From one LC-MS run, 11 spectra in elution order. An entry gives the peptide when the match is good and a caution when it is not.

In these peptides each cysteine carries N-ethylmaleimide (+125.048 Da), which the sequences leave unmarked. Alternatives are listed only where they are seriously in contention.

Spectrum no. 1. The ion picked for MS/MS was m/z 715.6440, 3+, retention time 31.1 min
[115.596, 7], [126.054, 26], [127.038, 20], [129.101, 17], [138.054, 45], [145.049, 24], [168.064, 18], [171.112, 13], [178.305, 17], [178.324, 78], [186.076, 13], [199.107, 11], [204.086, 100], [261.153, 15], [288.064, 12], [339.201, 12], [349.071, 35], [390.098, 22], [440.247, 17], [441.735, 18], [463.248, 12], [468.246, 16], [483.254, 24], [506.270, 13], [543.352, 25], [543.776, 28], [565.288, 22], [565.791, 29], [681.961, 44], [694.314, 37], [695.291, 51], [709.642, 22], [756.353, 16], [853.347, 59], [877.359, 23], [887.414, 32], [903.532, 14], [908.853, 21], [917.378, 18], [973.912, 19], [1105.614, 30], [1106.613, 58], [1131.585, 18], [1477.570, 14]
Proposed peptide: TPLQGSGDPTEM[Oxidation]EHDAAMNK 0.65; or TPLQGSGDPTEMEHDAAM[Oxidation]NK 0.25
Positional isomers that this scan does not fully resolve.
Precursor neutral mass: 2143.910 Da
Assigned peaks (first sequence): 261.15 (y2); 695.29 (y12(2+)); 853.35 (y16(2+)); 917.38 (y17(2+)); 973.91 (y18(2+)); 681.96 (y19(3+)); 199.11 (b2); 440.25 (b4); 756.35 (b8); 877.36 (b17(2+)); 129.10 (y1-H2O); 908.85 (y17-NH3(2+)); 171.11 (a2); 694.31 (prec-CH4SO(3+)); 709.64 (prec-H2O(3+)); 339.20 (internal-PLQ); 483.25 (internal-PLQGS)

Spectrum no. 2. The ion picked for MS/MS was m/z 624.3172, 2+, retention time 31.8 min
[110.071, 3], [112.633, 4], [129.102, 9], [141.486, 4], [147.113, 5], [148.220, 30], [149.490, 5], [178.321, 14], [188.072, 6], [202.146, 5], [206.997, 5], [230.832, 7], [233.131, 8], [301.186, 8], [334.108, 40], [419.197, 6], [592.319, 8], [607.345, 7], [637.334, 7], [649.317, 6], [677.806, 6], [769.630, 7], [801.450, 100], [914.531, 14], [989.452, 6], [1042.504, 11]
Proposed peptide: ADM[Oxidation]LPSQTAAVK 0.75; or none of these 0.25
Precursor neutral mass: 1246.620 Da
Assigned peaks: 147.11 (y1); 801.45 (y8); 914.53 (y9); 334.11 (b3); 129.10 (y1-H2O); 592.32 (prec-CH4SO(2+))

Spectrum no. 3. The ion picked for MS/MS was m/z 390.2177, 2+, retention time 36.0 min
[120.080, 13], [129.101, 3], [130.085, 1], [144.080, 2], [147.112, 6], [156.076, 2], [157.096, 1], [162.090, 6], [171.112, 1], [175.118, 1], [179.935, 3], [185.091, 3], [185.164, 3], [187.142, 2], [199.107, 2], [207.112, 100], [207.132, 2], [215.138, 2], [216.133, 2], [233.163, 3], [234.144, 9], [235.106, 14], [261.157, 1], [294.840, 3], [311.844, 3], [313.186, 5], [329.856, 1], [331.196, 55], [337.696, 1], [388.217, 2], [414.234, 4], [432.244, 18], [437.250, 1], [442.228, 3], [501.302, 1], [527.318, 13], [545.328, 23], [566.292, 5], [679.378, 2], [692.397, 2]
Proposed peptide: SFLTPSK 0.98
Formula: C36H58N8O11 | Precursor neutral mass: 778.421 Da
Assigned peaks: 147.11 (y1); 234.14 (y2); 331.20 (y3); 432.24 (y4); 545.33 (y5); 692.40 (y6); 235.11 (b2); 129.10 (y1-H2O); 130.09 (y1-NH3); 216.13 (y2-H2O); 313.19 (y3-H2O); 414.23 (y4-H2O); 527.32 (y5-H2O); 337.70 (y6-H2O(2+)); 207.11 (a2); 157.10 (internal-PS-CO); 171.11 (internal-TP-CO); 185.09 (internal-PS); 187.14 (internal-LT-CO); 199.11 (internal-TP); 215.14 (internal-LT); 233.16 (internal-FL-CO); 261.16 (internal-FL); 120.08 (immonium F)

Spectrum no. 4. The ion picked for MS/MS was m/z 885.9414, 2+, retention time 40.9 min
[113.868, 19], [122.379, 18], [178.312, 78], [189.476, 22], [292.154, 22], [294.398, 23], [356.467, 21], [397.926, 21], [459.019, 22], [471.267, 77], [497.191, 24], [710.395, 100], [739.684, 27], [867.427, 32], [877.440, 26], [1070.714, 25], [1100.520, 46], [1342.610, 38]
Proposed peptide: IMLANQTSSDPAAPAQR 0.90
Formula: C73H123N23O26S | Source protein: S-adenosylmethionine transporter (FGENESH: predicted gene_2.113, A0A0K3C895) | Position in protein: 228-244 | Precursor neutral mass: 1769.868 Da
Assigned peaks: 471.27 (y4); 710.40 (y7); 1100.52 (y11); 1342.61 (y13); 877.44 (prec-NH3(2+))

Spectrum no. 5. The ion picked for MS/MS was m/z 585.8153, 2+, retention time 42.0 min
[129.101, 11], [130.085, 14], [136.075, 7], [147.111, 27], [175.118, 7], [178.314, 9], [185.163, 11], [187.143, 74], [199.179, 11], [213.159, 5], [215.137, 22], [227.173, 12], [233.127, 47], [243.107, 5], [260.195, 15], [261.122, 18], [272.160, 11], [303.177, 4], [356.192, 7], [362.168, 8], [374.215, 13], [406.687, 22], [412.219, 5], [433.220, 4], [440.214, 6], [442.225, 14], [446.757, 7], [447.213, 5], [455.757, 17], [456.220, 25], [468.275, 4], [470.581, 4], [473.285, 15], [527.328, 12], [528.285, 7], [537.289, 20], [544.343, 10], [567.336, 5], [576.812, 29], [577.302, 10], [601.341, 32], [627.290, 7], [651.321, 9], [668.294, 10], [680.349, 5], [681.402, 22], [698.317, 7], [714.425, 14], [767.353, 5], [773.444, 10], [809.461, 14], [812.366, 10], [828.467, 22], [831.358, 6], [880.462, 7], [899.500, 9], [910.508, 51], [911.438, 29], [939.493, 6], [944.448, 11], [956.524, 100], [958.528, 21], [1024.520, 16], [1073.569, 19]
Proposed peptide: unassigned
Precursor neutral mass: 1169.616 Da
Several fragments fit a peptide of similar m/z: TLGANLQVAQR/2 at m/z 585.83, with 175.12 (y1); 215.14 (b2); 272.16 (b3); 303.18 (y2); 374.22 (y3); 473.29 (y4); 601.34 (y5); 714.43 (y6); 828.47 (y7); 899.50 (y8); 956.52 (y9)

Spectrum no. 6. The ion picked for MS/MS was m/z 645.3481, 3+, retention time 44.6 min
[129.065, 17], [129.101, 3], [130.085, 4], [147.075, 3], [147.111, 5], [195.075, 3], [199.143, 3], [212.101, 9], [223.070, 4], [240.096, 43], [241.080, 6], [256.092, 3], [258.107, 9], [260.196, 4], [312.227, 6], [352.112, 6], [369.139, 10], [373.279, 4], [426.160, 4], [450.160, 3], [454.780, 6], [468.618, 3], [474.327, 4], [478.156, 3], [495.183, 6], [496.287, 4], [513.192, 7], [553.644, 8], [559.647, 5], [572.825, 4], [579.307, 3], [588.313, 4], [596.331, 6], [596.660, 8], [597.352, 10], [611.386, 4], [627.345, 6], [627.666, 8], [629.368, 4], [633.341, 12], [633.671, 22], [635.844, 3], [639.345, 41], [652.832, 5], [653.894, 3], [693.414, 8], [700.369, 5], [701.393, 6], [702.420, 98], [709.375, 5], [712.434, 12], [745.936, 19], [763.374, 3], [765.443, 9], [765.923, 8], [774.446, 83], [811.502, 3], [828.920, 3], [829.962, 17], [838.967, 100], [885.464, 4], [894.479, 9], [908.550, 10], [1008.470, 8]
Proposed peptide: EQEGSPIREPVTHTLLK 0.99
Formula: C84H140N24O28 | Precursor neutral mass: 1933.022 Da
Assigned peaks: 147.11 (y1); 260.20 (y2); 373.28 (y3); 474.33 (y4); 611.39 (y5); 712.43 (y6); 811.50 (y7); 908.55 (y8); 454.78 (y8(2+)); 597.35 (y10(2+)); 653.89 (y11(2+)); 702.42 (y12(2+)); 745.94 (y13(2+)); 774.45 (y14(2+)); 838.97 (y15(2+)); 559.65 (y15(3+)); 258.11 (b2); 129.10 (y1-H2O); 130.09 (y1-NH3); 693.41 (y12-H2O(2+)); 765.44 (y14-H2O(2+)); 829.96 (y15-H2O(2+)); 240.10 (b2-H2O); 241.08 (b2-NH3); 369.14 (b3-H2O); 426.16 (b4-H2O); 513.19 (b5-H2O); 1008.47 (b9-H2O); 828.92 (b15-H2O(2+)); 885.46 (b16-H2O(2+)); 639.35 (prec-H2O(3+)); 496.29 (internal-PIRE)

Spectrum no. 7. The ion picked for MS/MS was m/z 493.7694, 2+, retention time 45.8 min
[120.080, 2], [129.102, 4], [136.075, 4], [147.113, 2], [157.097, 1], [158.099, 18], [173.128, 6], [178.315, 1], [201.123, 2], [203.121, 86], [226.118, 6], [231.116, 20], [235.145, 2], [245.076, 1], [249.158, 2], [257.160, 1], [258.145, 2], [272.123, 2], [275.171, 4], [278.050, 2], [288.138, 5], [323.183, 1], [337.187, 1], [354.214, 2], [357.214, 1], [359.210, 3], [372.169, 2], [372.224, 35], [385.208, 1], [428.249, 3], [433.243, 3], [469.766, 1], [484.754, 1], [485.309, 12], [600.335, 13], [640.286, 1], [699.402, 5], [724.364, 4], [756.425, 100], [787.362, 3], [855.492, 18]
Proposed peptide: no peptide assigned
Precursor neutral mass: 985.524 Da

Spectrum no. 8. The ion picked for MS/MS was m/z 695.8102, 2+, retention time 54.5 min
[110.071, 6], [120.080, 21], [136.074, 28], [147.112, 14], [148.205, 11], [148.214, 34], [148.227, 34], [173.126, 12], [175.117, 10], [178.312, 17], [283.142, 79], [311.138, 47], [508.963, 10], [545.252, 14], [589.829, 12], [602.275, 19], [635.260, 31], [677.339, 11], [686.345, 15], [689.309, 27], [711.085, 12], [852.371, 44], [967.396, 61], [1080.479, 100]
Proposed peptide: unidentified
Precursor neutral mass: 1389.606 Da

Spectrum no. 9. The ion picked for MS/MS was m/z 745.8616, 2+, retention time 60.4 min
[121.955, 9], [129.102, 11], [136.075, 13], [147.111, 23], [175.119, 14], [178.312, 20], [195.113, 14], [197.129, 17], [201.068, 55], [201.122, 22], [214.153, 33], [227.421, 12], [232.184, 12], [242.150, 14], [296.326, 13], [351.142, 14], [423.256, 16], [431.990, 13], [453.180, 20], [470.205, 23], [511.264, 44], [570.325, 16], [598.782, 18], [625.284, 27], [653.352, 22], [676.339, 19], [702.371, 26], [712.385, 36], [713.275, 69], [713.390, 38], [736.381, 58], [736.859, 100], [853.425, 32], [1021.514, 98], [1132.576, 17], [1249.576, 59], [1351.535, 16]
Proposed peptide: QLCPASEDVYLK 0.85; or none of these 0.15
Formula: C66H103N15O22S | Precursor neutral mass: 1489.709 Da
Assigned peaks: 147.11 (y1); 423.26 (y3); 853.43 (y7); 1021.51 (y9); 511.26 (y9(2+)); 1249.58 (y10); 625.28 (y10(2+)); 242.15 (b2); 470.21 (b3); 129.10 (y1-H2O); 453.18 (b3-NH3); 214.15 (a2); 736.86 (prec-H2O(2+)); 136.08 (immonium Y)

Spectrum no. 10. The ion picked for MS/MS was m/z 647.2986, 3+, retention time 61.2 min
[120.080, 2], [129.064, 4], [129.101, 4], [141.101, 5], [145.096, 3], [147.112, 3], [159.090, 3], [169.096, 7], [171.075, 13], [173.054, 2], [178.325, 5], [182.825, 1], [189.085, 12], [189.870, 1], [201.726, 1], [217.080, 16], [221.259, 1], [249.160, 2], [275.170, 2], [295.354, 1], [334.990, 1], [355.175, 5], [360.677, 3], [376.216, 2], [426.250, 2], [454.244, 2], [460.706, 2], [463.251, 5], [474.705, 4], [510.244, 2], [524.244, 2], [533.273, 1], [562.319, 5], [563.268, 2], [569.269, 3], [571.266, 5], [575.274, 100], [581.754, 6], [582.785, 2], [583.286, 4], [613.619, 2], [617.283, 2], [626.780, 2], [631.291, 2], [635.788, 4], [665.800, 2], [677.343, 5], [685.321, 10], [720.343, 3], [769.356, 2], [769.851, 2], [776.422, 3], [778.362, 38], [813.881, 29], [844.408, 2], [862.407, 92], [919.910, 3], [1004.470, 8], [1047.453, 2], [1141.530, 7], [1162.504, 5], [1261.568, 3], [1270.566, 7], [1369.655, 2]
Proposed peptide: TDPAWVEHCVDVSTQK 0.99
Formula: C84H126N22O29S | Precursor neutral mass: 1938.874 Da
Assigned peaks: 147.11 (y1); 275.17 (y2); 376.22 (y3); 463.25 (y4); 562.32 (y5); 677.34 (y6); 776.42 (y7); 1004.47 (y8); 1141.53 (y9); 571.27 (y9(2+)); 1270.57 (y10); 635.79 (y10(2+)); 1369.66 (y11); 685.32 (y11(2+)); 778.36 (y12(2+)); 813.88 (y13(2+)); 862.41 (y14(2+)); 575.27 (y14(3+)); 919.91 (y15(2+)); 613.62 (y15(3+)); 217.08 (b2); 129.10 (y1-H2O); 626.78 (y10-H2O(2+)); 769.36 (y12-H2O(2+)); 769.85 (y12-NH3(2+)); 189.09 (a2); 141.10 (internal-PA-CO); 169.10 (internal-PA); 355.18 (internal-PAW); 454.24 (internal-PAWV); 583.29 (internal-PAWVE); 720.34 (internal-PAWVEH); 159.09 (immonium W)

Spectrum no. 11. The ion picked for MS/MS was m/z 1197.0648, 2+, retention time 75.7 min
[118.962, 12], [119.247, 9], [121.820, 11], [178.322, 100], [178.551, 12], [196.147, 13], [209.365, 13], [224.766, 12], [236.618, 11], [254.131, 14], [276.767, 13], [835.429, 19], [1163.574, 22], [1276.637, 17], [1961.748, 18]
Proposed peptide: LMELADSDNQLAQEGAFNALDK 0.60; or none of these 0.40
Precursor neutral mass: 2392.115 Da
Assigned peaks: 835.43 (y8); 1163.57 (y11); 1276.64 (y12)

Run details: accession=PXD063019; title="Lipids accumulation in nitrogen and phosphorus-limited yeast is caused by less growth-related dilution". Organisms in this study: Yarrowia lipolytica and Rhodotorula toruloides. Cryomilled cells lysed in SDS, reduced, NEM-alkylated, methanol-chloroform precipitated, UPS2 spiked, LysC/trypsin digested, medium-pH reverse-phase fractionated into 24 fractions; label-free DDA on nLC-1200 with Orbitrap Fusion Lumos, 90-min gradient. Peptides were generated by digestion with trypsin. Ions fragmented via HCD.